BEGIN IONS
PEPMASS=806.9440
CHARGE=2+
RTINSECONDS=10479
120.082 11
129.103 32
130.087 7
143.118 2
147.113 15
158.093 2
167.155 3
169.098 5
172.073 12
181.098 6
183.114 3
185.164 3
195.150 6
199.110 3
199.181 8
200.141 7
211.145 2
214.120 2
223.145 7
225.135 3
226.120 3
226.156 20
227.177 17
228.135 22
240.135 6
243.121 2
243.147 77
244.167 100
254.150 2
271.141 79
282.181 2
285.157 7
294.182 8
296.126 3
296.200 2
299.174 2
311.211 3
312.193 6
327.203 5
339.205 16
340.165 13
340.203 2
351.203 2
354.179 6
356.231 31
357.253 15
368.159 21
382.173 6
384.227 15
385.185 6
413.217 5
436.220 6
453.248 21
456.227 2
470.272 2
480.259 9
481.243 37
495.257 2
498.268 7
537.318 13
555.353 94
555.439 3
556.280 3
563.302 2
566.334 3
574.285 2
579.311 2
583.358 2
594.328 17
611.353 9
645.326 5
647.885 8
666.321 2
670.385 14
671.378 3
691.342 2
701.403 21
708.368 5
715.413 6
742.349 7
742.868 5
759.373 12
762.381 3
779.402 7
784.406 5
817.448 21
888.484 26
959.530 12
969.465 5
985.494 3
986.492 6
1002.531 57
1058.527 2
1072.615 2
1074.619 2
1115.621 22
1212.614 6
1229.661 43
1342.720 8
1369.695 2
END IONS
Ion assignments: [(244.167, "y2"), (555.353, "y5"), (271.141, "b4"), (243.147, "a4"), (1002.531, "y9"), (1229.661, "y11"), (481.243, "b6-17"), (129.103, "y1-18"), (356.231, "a5"), (888.484, "y8"), (228.135, "internal IN"), (1115.621, "y10"), (817.448, "y7"), (226.156, "y2-18"), (594.328, "b7-17"), (357.253, "y3"), (384.227, "b5"), (147.113, "y1"), (670.385, "y6"), (172.073, "b3"), (120.082, "imm. F"), (611.353, "b7"), (480.259, "b6-18"), (294.182, "internal PTL-18"), (498.268, "b6"), (779.402, "b9-17"), (200.141, "internal IN-28"), (130.087, "y1-17"), (312.193, "internal PTL"), (181.098, "internal PT-18"), (1212.614, "y11-17"), (413.217, "internal NLNA"), (708.368, "b8-17"), (327.203, "internal VIN"), (985.494, "y9-17"), (199.110, "internal PT"), (211.145, "internal LP"), (214.120, "internal GGV"), (583.358, "a7"), (1369.695, "b14"), (470.272, "a6"), (299.174, "internal LNA"), (1058.527, "b11")]
ID: GGGVINLNAFDPTLPK (99%)
Modified residues: none | Precursor mass error: +7.1 ppm | Cleavages seen: 12 of 15 | Observed mass: 1611.873 Da | Order taken from the database: P12-T13

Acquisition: The biological material was derived from Homo sapiens. Fragmentation was done with HCD.